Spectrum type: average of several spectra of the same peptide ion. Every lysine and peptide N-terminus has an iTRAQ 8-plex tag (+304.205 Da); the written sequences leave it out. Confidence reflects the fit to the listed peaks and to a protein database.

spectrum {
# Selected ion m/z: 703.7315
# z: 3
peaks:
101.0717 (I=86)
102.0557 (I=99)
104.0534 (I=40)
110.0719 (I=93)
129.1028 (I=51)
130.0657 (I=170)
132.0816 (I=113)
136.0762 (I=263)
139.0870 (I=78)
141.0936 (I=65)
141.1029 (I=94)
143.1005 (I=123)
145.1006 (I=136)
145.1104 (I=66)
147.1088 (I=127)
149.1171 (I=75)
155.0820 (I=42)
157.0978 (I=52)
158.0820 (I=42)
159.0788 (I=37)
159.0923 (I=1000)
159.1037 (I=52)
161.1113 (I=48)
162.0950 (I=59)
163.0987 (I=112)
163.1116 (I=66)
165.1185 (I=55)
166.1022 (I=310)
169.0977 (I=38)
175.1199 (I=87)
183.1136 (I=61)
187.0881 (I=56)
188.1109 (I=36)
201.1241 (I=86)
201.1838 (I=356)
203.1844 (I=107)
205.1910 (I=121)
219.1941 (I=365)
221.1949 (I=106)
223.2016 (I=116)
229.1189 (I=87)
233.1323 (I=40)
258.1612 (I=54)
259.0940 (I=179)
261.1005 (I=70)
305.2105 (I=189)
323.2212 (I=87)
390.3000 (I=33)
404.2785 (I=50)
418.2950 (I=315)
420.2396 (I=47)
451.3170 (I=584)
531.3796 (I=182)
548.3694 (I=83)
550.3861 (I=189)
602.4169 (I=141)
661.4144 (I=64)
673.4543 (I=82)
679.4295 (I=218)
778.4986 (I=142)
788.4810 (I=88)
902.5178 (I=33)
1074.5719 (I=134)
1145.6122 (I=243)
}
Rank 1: IIAADNGDAWVEVK - 99%
Modified residues: only the fixed ones
Molecular formula: C81[13C]14H153N23[15N]2O28
Calculated monoisotopic mass: 2108.1727 Da
Matched intensity: 46%
Protein: Chaperone protein DnaK (dnaK, P0A6Y8)
Residues whose order the peaks leave open: G7-D8
What each peak is: 102.0557 = imm. E; 159.0923 = imm. W; 201.1241 = int. VE-CO; 229.1189 = int. VE; 305.2105 = cleaved tag; 390.3000 = a1; 418.2950 = b1; 451.3170 = y1; 531.3796 = b2; 550.3861 = y2; 602.4169 = b3; 661.4144 = y3-H2O; 673.4543 = b4; 679.4295 = y3; 778.4986 = y4; 788.4810 = b5; 902.5178 = b6; 1074.5719 = b8; 1145.6122 = b9

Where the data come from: Species sampled: Escherichia coli. Fragmentation used: HCD.